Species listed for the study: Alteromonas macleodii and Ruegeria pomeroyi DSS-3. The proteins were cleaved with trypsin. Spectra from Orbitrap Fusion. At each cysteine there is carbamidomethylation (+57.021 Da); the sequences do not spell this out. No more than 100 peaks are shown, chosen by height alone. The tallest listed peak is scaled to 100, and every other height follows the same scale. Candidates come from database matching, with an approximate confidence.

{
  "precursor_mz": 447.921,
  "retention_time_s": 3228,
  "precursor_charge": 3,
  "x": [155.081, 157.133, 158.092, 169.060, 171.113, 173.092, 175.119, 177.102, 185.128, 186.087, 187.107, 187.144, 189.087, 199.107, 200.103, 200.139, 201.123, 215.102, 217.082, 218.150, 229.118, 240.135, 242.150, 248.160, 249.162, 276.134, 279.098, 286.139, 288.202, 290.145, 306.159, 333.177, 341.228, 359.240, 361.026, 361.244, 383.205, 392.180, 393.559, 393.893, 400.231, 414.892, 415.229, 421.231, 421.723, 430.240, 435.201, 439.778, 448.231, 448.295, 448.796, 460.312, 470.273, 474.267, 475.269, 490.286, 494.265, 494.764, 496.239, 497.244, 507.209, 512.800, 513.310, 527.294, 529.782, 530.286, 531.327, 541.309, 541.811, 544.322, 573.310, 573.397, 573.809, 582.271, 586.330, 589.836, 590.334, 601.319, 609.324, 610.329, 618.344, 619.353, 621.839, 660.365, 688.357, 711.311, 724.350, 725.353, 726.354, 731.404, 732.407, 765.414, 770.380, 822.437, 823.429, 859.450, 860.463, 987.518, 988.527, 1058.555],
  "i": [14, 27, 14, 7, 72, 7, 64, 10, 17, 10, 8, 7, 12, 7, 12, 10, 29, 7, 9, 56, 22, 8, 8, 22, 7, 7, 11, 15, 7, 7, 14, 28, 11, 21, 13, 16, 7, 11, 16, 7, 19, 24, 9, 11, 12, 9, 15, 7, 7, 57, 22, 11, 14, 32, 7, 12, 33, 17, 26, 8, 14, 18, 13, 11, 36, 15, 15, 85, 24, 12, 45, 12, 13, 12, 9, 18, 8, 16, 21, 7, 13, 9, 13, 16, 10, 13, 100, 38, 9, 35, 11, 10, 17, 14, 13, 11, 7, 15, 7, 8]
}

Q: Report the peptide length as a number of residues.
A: 13 residues in total.

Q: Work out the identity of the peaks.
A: y1 +R = 175.119, y2 +D = 290.145, y4 +KL = 531.327, y5 +E = 660.365, y6 +A = 731.404, y7 +Q = 859.450, y7^2+ = 430.240, y9 +GA = 987.518, y9^2+ = 494.265, y10 +A = 1058.555, y10^2+ = 529.782, y11^2+ +L = 586.330, y12^2+ +A = 621.839, b2 +VA = 171.113, b10^2+ = 470.273, y1-NH3 = 158.092, y4-H2O = 513.310, y7-H2O^2+ = 421.231, y7-NH3^2+ = 421.723, AGA internal = 200.103, LAG internal = 242.150, y9^2+ isotope = 494.764, y10^2+ isotope = 530.286, y6 isotope = 732.407, y9 isotope = 988.527

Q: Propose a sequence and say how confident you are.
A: VALAGAQAEKLDR
ID confidence: high
Runners-up: n/a